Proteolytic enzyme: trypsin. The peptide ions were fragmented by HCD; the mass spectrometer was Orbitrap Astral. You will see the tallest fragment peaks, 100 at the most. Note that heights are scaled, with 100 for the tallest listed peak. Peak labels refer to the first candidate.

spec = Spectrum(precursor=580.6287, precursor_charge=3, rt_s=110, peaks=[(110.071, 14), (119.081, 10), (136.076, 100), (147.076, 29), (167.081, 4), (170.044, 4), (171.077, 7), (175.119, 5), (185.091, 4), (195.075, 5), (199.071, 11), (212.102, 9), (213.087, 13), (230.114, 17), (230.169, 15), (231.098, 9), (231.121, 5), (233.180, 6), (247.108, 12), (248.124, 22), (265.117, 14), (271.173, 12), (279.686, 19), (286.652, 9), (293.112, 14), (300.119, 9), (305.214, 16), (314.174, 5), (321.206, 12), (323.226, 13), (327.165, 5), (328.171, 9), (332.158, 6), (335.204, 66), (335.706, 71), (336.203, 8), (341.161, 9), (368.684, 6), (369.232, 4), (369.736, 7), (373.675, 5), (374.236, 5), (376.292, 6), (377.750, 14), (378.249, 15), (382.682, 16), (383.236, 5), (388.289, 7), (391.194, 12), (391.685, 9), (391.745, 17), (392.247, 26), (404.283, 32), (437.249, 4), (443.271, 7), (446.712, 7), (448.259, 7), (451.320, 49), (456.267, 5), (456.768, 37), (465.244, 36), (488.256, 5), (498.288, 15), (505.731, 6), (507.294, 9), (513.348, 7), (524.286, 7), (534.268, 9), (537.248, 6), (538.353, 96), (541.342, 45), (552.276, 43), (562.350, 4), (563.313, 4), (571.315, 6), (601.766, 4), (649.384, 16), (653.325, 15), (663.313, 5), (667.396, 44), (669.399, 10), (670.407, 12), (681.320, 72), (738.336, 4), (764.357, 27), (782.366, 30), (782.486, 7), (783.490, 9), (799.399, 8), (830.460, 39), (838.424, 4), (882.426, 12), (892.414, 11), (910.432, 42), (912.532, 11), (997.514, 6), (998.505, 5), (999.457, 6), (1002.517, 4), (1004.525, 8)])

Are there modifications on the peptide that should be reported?
Yes, report a TMTpro tag on the N-terminus, carbamidomethylation on C1 and a TMTpro tag on K9.

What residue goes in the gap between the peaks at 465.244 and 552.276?
The gap is 87.032, which matches serine (S), residue mass 87.032.

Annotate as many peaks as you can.
| m/z | ion |
|---|---|
| 451.320 | y1 +K(+304.21) |
| 538.353 | y2 +S |
| 667.396 | y3 +E |
| 830.460 | y4 +Y |
| 465.244 | b1 +(+304.21)-C(+57.02) |
| 552.276 | b2 +S |
| 681.320 | b3 +E |
| 782.366 | b4 +T |
| 910.432 | b5 +Q |
| 649.384 | y3-H2O |
| 534.268 | b2-H2O |
| 663.313 | b3-H2O |
| 764.357 | b4-H2O |
| 892.414 | b5-H2O |
| 437.249 | a1 |
| 524.286 | a2 |
| 653.325 | a3 |
| 882.426 | a5 |
| 212.102 | TQ-H2O internal |
| 213.087 | ET-H2O internal |
| 230.114 | TQ internal |
| 231.098 | ET internal |
| 265.117 | YE-CO internal |
| 293.112 | YE internal |
| 136.076 | imm(Y) |
| 305.214 | tag ion |

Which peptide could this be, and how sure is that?
- (+304.21)-C(+57.02)SETQYESK(+304.21) (very high)